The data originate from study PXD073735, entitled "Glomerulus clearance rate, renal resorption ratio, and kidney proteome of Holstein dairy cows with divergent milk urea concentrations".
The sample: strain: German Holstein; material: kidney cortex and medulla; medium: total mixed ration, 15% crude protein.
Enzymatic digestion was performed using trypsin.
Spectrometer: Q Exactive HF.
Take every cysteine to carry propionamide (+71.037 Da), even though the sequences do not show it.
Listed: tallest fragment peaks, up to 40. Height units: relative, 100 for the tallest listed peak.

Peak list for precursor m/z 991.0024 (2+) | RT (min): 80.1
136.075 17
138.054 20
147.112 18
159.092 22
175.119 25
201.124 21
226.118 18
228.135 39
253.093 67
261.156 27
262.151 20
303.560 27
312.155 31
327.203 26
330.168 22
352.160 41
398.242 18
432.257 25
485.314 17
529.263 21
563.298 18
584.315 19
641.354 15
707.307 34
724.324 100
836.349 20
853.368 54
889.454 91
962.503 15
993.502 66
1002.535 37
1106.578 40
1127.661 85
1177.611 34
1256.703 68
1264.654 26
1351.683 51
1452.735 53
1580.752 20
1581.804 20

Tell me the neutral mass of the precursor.
M = (m/z − 1.00728) × 2 = 1979.990 Da.

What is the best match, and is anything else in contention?
ESLAQTSSAITESLMGISR
Reliability: secure

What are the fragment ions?
175.119 [y(1)+]; 262.151 [y(2)+]; 312.155 [b(3)-H2O+]; 330.168 [b(3)+]; 432.257 [y(4)+]; 529.263 [b(5)+]; 563.298 [y(5)+]; 993.502 [y(9)+]; 1106.578 [y(10)+]; 1264.654 [y(12)+]; 1351.683 [y(13)+]; 1452.735 [y(14)+]